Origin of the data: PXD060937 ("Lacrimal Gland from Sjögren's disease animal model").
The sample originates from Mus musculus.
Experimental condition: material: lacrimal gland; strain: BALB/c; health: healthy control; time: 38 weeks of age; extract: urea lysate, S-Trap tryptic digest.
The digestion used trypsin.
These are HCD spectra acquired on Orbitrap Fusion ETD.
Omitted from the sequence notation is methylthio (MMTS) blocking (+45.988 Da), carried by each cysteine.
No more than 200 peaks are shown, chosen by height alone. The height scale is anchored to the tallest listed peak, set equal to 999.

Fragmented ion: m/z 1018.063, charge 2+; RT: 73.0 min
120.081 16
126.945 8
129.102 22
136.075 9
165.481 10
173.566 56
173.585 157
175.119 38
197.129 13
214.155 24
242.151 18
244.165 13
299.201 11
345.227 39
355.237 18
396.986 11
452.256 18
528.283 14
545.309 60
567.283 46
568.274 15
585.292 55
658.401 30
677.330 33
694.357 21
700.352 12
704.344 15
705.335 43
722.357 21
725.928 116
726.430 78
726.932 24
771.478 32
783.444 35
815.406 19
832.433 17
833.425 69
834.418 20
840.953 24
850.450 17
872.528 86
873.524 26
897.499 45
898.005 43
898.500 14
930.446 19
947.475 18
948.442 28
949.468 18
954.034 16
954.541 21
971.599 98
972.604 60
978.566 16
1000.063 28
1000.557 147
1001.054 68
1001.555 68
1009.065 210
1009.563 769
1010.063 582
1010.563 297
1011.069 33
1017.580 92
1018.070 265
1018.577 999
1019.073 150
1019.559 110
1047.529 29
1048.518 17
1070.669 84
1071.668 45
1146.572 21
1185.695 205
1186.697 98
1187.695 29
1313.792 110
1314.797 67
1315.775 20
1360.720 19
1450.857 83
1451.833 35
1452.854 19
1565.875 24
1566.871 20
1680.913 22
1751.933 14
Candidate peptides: {"QLLDDHKDVVTLLAEGLR": "confident, 99%"}
Modifications: none; Chemical formula: C89H151N25O29; Monoisotopic mass: 2034.1110 Da; Share of listed intensity explained: 66%; Cleavages seen: 15 of 17; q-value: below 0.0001; Source protein: Branched-chain alpha-ketoacid dehydrogenase kinase (Bckdk, O55028); Position in protein: 157-174; Organism: Mus musculus; Observed mass: 2034.111 Da; Order taken from the database: A14-E15, G16-L17
Assigned peaks:
* 175.119 = y1+
* 214.155 = a2+
* 242.151 = b2+
* 345.227 = y3+
* 355.237 = b3+
* 452.256 = b4-H2O+
* 528.283 = y5-NH3+
* 545.309 = y5+
* 567.283 = b5-H2O+
* 585.292 = b5+
* 658.401 = y6+
* 694.357 = a6+
* 704.344 = b6-H2O+
* 705.335 = b6-NH3+
* 722.357 = b6+
* 725.928 = y13++
* 726.430 = y13++ M+1
* 726.932 = y13++ M+2
* 771.478 = y7+
* 783.444 = y14++
* 832.433 = b7-H2O+
* 833.425 = b7-NH3+
* 840.953 = y15++
* 850.450 = b7+
* 872.528 = y8+
* 873.524 = y8+ M+1
* 897.499 = y16++
* 898.005 = y16++ M+1
* 898.500 = y16++ M+2
* 947.475 = b8-H2O+
* 948.442 = b8-NH3+
* 954.034 = y17++
* 954.541 = y17++ M+1
* 971.599 = y9+
* 972.604 = y9+ M+1
* 1009.065 = p-H2O++
* 1009.563 = p-NH3++
* 1010.063 = p-NH3++ M+1
* 1010.563 = p-NH3++ M+2
* 1011.069 = p-NH3++ M+3
* 1018.070 = p++
* 1047.529 = b9-NH3+
* 1070.669 = y10+
* 1071.668 = y10+ M+1
* 1185.695 = y11+
* 1186.697 = y11+ M+1
* 1187.695 = y11+ M+2
* 1313.792 = y12+
* 1314.797 = y12+ M+1
* 1360.720 = b12-NH3+
* 1450.857 = y13+
* 1565.875 = y14+
* 1566.871 = y14+ M+1
* 1680.913 = y15+